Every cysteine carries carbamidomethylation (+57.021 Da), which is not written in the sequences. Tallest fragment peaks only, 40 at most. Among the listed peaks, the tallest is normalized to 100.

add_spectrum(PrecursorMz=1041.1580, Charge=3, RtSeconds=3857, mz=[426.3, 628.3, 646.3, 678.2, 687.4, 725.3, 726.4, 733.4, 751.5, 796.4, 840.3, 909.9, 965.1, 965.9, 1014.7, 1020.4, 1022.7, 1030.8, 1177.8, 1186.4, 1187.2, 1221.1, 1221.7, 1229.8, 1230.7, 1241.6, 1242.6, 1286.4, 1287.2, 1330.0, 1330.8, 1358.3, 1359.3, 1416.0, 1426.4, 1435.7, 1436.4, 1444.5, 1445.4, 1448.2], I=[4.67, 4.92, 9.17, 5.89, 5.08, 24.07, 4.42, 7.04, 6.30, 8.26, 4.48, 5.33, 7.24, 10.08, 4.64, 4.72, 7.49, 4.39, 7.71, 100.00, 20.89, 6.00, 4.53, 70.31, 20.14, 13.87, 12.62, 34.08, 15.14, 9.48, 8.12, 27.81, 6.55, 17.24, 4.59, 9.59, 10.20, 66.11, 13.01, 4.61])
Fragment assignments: y3 426.3, y5 628.3, y6 725.3, y7 796.4, y11 1241.6, y12^2 678.2, y16^2 909.9, y18^2 1030.8, y21^2 1186.4, y22^2 1229.8, y23^2 1286.4, y24^2 1330.0, y25^2 1358.3, y26^2 1416.0, y27^2 1444.5, b8 751.5, y17-H2O^2 965.1, b7-H2O 646.3, y6 M+1 726.4, y11 M+1 1242.6
Best hit: SM(+15.99)GDGSLSPTIIQSTFELPSNFAPSDNHR, probability 99%
Modified residues: oxidation on M2 | Chemical formula: C133H205N37O48S | Precursor error: +2.0 ppm | Bond coverage: 15 of 28 | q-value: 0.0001 | From protein: DUF4460 domain-containing protein (Tb09.160.1280, Q38FQ8) | Neutral mass: 3120.452 Da | Order not fixed by the main ion series: S1-M2, P9-I11, I12-Q13, S14-E17, P19-F22, S25-D26, N27-R29

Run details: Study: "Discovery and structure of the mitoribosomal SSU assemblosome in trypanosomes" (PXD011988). The sample was prepared from Trypanosoma brucei brucei TREU927. Cleaved with trypsin. Spectra were acquired on LTQ Orbitrap Elite. Expect fragment mass errors of up to 0.5 m/z.